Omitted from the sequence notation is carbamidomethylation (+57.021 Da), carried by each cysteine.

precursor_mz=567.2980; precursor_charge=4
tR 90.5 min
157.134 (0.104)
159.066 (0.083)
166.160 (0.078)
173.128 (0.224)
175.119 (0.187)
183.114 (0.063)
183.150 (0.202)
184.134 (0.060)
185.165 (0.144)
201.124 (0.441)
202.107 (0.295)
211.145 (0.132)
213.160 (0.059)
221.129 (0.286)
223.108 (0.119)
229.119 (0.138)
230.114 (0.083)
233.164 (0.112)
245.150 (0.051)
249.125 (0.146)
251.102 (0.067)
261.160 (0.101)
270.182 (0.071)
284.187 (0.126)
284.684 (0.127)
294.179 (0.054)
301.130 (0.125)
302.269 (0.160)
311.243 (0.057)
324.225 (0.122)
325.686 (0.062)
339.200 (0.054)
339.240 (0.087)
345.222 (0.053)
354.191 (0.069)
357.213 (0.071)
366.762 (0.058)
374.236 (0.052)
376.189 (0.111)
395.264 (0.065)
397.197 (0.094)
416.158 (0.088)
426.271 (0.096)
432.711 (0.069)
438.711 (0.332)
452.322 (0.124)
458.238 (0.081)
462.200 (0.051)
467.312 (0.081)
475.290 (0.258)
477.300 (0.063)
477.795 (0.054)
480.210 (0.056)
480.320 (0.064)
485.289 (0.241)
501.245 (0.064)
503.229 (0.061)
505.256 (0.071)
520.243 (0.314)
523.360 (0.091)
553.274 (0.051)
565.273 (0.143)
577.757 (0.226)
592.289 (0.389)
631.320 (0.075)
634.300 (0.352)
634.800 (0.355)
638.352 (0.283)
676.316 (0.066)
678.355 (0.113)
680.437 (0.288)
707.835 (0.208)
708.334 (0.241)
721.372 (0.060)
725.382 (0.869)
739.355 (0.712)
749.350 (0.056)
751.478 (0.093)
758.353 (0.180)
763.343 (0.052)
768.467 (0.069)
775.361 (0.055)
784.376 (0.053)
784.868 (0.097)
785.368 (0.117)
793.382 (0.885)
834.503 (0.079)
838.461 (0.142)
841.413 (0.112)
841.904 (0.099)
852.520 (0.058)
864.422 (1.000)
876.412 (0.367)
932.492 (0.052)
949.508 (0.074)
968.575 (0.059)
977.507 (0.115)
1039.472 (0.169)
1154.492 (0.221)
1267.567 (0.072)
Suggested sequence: DIKPILATFLDYHFSCGLR (0.99)
Modified residues: only the fixed ones
Elemental formula: C105H160N26O28S
Monoisotopic mass: 2265.1616 Da
Share of listed intensity explained: 42%
From protein: YbjN domain-containing protein (Esi_0133_0037, D7FJD8)
Taxon: Ectocarpus siliculosus
Neutral mass: 2265.163 Da
Order taken from the database: D1-I2, P4-L6, G17-L18
Assignments: 175.119 is y1; 201.124 is a2; 229.119 is b2; 339.200 is b3-H2O; 339.240 is IKP internal; 345.222 is y3; 357.213 is b3; 376.189 is FLD internal; 395.264 is PILA internal; 416.158 is DYH internal; 438.711 is y7++; 452.322 is IKPI internal; 505.256 is y4; 520.243 is y8++; 577.757 is y9++; 592.289 is y5; 634.300 is y10++; 634.800 is y10++ M+1; 680.437 is b6; 707.835 is y11++; 708.334 is y11++ M+1; 739.355 is y6; 749.350 is y12-H2O++; 751.478 is b7; 758.353 is y12++; 784.868 is y13-H2O++; 785.368 is y13-NH3++; 834.503 is b8-H2O; 841.413 is y14-H2O++; 841.904 is y14-NH3++; 852.520 is b8; 876.412 is y7; 1039.472 is y8; 1154.492 is y9

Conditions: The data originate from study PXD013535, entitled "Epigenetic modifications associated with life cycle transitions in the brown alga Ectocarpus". Biological source: Ectocarpus siliculosus. The sample: strain: Ec32; material: histones from isolated nuclei; extract: acid-extracted histones, SDS-PAGE gel band, protease digest. Cleaved with trypsin. These are HCD spectra acquired on Q Exactive HF-X.